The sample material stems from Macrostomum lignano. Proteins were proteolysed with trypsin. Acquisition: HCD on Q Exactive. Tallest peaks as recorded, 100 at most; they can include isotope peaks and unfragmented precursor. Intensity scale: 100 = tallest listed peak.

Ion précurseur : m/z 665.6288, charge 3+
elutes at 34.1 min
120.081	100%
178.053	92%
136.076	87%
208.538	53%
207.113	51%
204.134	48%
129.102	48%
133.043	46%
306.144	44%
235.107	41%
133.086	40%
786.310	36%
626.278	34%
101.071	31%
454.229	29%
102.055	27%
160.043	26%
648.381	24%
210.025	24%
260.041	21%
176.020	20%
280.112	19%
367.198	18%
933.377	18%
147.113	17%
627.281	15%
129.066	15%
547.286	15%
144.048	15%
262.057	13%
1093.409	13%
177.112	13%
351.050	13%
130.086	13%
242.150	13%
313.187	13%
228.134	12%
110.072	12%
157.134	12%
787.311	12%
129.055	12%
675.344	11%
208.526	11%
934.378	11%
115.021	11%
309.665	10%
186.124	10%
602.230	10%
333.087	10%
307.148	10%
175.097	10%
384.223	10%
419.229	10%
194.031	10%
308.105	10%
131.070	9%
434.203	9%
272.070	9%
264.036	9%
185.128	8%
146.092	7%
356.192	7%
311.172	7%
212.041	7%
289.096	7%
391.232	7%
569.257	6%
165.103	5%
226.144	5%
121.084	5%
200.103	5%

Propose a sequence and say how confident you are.
YAALQAGVQC(cam)FC(cam)GDSYGK, confident, 99%

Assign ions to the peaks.
147.113 = y1 +K; 204.134 = y2 +G; 367.198 = y3 +Y; 454.229 = y4 +S; 569.257 = y5 +D; 626.278 = y6 +G; 786.310 = y7 +C(cam); 933.377 = y8 +F; 1093.409 = y9 +C(cam); 235.107 = b2 +YA; 306.144 = b3 +A; 419.229 = b4 +L; 547.286 = b5 +Q; 675.344 = b7 +AG; 129.102 = y1-H2O; 130.086 = y1-NH3; 186.124 = y2-H2O; 602.230 = y10-H2O++; 207.113 = a2; 391.232 = a4; 129.066 = internal-AG; 157.134 = internal-AL-CO; 185.128 = internal-AL; 200.103 = internal-QA; 228.134 = internal-VQ; 242.150 = internal-LQ; 280.112 = internal-C(cam)F-CO; 289.096 = internal-QC(cam); 308.105 = internal-C(cam)F; 313.187 = internal-ALQ; 333.087 = internal-C(cam)GD; 356.192 = internal-QAGV; 384.223 = internal-AALQ; 101.071 = Q immonium; 120.081 = F immonium; 133.043 = C(cam) immonium; 136.076 = Y immonium; 121.084 = F immonium isotope; 307.148 = b3 isotope; 627.281 = y6 isotope; 787.311 = y7 isotope; 934.378 = y8 isotope

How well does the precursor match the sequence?
Expected m/z 665.6294; deviation -0.8 ppm.

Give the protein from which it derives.
WSC domain-containing protein (BOX15_Mlig032065g1, A0A267G580), residues 953 to 970 (other genes whose proteins hold it: 5).